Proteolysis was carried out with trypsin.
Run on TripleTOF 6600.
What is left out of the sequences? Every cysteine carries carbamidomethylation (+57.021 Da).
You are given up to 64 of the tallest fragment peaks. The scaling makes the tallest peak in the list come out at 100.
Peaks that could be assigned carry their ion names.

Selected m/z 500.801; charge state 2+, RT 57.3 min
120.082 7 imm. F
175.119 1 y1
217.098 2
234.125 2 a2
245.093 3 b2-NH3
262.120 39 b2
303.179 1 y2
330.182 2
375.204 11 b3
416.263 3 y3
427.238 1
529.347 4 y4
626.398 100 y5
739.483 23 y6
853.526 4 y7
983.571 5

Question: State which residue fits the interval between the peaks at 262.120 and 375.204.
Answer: Observed difference: 113.084. Matching residue: leucine or isoleucine (L/I). Residue mass: 113.084.

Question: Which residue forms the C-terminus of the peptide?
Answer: R = arginine.

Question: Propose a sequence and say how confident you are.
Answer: FNLPILQR (0.99)

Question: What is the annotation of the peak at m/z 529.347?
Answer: The peak at m/z 529.347 is the ion y4, which here means the last 4 residues (ILQR), charge 1+.

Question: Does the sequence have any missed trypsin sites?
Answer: Count: 0.